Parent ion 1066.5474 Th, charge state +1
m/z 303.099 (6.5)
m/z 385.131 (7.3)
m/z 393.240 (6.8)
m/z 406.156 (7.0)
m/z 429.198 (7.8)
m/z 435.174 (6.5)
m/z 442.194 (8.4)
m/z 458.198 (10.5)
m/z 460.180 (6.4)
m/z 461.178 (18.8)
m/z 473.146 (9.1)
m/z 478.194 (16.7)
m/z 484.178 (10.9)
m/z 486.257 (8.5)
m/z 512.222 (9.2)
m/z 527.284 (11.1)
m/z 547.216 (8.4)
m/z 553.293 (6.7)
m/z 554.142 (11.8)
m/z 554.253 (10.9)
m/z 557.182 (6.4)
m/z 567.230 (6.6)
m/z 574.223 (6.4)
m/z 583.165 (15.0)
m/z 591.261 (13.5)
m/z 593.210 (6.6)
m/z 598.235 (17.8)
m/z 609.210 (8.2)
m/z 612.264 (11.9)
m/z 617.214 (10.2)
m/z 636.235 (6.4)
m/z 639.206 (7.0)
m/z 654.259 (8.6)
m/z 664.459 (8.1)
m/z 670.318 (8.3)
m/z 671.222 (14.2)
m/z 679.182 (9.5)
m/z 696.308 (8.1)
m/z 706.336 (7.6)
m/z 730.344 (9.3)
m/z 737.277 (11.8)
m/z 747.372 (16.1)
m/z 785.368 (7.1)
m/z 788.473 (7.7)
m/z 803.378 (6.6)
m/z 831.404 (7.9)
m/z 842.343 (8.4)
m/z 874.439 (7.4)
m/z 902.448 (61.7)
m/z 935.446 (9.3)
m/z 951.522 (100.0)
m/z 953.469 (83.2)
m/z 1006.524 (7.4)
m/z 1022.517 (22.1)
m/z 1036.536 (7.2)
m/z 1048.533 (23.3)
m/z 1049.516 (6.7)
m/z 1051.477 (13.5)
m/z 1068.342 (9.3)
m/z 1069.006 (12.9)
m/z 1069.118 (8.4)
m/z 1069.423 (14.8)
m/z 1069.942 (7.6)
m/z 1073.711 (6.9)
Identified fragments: b4-H2O (460.180), b4-NH3 (461.178), b4 (478.194), b5 (591.261), b6-NH3 (730.344), b6 (747.372), y7 (788.473), b7-NH3 (831.404), b8 (935.446), y8 (951.522), prec-H2O (1048.533), prec-NH3 (1049.516)
Likeliest peptide: DYQALRTSI (secure, 99%)
Chemical formula: C46H75N13O16
Monoisotopic mass: 1065.5455 Da
Explained intensity: 28%
Bond coverage: 6 of 8
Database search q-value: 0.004
Protein match: Clathrin heavy chain 1 (CLTC, Q00610)
Protein positions: 1476-1484
Taxon: Homo sapiens

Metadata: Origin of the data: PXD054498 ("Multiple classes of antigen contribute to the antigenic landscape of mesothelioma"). Biological source: Homo sapiens. Conditions of this sample: material: pleural effusion cells; clinical group: epithelioid malignant pleural mesothelioma; extract: HLA class I peptides (W6/32 immunoprecipitation). The peptides were analyzed without enzymatic digestion. Tandem mass spectra were obtained on Bruker Daltonics timsTOF series.